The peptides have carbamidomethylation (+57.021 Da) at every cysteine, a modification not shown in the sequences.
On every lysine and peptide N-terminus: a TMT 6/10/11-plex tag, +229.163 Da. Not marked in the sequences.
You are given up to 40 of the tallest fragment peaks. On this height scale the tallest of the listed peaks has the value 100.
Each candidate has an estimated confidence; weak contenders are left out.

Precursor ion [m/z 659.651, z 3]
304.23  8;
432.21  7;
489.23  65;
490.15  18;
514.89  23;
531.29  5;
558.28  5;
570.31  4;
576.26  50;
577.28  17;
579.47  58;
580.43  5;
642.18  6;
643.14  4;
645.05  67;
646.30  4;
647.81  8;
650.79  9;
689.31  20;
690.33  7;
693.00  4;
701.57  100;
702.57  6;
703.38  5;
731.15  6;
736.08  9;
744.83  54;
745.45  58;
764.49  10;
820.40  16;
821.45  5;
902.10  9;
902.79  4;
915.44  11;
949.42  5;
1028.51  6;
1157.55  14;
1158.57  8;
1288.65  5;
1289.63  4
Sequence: TAEDGPDLEMLSGQER - very strong
Mods: only the fixed ones; Chemical formula: C78[13C]4H134N21[15N]O32S; Calculated monoisotopic mass: 1975.9360 Da; Cleavages seen: 11 of 15; Protein match: Peptidyl-prolyl cis-trans isomerase FKBP8 (Fkbp8, Q3B7U9); Residues: 193-208; Precursor neutral mass: 1975.931 Da
Fragment matches:
ion	m/z
y2	304.23
y3	432.21
y4	489.23
y4 isotope	490.15
b8^2+	514.89
b3	531.29
y5-H2O	558.28
b9-H2O^2+	570.31
y5	576.26
y5 isotope	577.28
b9^2+	579.47
b10^2+	645.05
y6	689.31
y6 isotope	690.33
b11^2+	701.57
b5	703.38
b12-H2O^2+	736.08
b12^2+	744.83
b13-H2O^2+	764.49
y7	820.40
y7 isotope	821.45
b15^2+	902.10
b7	915.44
y8	949.42
b8	1028.51
b9	1157.55
b9 isotope	1158.57
b10	1288.65
b10 isotope	1289.63

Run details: Organism of origin: Rattus norvegicus. Recorded for this sample: strain: Han Wistar (RjHan:WI); time: 12 weeks on diet; diet: CDAA and CSAA animals mixed in one TMT plex. The digest was prepared with trypsin. Precursors were fragmented using CID; instrument: Orbitrap Fusion Lumos. Fragments were measured at unit resolution, so match them within 0.5 m/z.